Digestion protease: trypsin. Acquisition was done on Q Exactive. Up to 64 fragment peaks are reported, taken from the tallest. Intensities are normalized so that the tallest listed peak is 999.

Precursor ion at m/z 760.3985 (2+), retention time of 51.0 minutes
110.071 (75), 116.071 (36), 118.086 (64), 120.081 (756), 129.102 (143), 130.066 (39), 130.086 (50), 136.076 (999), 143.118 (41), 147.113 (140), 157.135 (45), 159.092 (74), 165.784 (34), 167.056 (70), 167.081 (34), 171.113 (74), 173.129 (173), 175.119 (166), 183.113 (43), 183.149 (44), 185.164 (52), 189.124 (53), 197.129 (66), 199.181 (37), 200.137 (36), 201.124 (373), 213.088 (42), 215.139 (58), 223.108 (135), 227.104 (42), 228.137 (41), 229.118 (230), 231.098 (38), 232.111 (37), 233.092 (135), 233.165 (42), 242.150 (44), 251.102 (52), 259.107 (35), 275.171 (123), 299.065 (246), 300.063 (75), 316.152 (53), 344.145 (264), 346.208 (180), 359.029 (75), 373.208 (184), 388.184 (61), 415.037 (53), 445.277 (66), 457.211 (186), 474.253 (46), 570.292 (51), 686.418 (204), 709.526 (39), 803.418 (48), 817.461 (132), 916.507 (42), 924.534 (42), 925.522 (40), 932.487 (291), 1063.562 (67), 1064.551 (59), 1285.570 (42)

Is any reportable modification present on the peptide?
Yes, it bears cyclisation to pyroglutamate on the N-terminus.

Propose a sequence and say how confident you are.
[Gln->pyro-Glu]-QIYSLDMGALVAGAK, 99%

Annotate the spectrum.
m/z 147.113: y1 +K
m/z 275.171: y3 +GA
m/z 346.208: y4 +A
m/z 445.277: y5 +V
m/z 686.418: y8 +GAL
m/z 817.461: y9 +M
m/z 932.487: y10 +D
m/z 388.184: b3 +[Gln->pyro-Glu]-QIY
m/z 129.102: y1-H2O
m/z 130.086: y1-NH3
m/z 200.137: y2-H2O
m/z 201.124: y2-NH3
m/z 457.211: b4-H2O
m/z 570.292: b5-H2O
m/z 197.129: a2
m/z 242.150: GAL internal
m/z 316.152: SLD internal
m/z 136.076: imm Y

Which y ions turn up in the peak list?
y1, y3, y4, y5, y8, y9 and y10.